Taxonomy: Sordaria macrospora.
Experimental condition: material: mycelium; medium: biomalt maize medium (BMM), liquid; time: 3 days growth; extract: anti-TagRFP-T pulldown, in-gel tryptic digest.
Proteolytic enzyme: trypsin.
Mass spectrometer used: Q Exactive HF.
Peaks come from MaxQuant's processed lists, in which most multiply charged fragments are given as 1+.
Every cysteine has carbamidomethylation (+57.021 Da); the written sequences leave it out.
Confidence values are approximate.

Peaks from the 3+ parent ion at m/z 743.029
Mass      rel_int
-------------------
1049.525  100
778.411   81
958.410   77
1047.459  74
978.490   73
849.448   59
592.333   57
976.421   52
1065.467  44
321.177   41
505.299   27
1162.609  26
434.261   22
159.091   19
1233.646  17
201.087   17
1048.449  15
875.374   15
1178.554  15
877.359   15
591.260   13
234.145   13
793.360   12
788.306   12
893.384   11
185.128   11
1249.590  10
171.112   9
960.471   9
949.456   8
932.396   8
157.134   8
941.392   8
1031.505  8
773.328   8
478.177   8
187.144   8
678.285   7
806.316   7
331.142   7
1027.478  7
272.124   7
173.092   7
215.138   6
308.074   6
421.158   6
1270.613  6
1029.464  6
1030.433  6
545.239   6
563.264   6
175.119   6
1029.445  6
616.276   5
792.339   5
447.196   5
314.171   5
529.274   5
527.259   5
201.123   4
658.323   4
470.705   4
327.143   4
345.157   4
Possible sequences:
  AVCM[Oxidation]LSNTTAIAEAWSALSSK	very strong, 99%
Molecular formula: C94H155N25O33S2; Theoretical neutral mass: 2226.0661 Da; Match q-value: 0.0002; Measured neutral mass: 2226.065 Da; Residues the ladder does not order: A1-V2, S6-N7, S20-K21
Peaks accounted for: 157.13 -> int(AI-CO); 159.09 -> imm W; 171.11 -> b2; 173.09 -> int(TA); 185.13 -> int(AI); 201.09 -> int(AE); 201.12 -> int(LS); 234.15 -> y2; 272.12 -> int(AEA); 308.07 -> int(CM[Oxidation]); 314.17 -> int(IAE); 321.18 -> y3; 327.14 -> int(AWS-H2O); 331.14 -> b3; 345.16 -> int(AWS); 421.16 -> int(CM[Oxidation]L); 434.26 -> y4; 478.18 -> b4; 505.30 -> y5; 563.26 -> a5; 591.26 -> b5; 592.33 -> y6; 778.41 -> y7; 792.34 -> b7; 849.45 -> y8; 875.37 -> b8-H2O; 893.38 -> b8; 960.47 -> y9-H2O; 976.42 -> b9-H2O; 978.49 -> y9; 1031.51 -> y10-H2O; 1047.46 -> b10-H2O; 1048.45 -> b10-NH3; 1049.53 -> y10; 1065.47 -> b10; 1162.61 -> y11; 1178.55 -> b11; 1233.65 -> y12; 1249.59 -> b12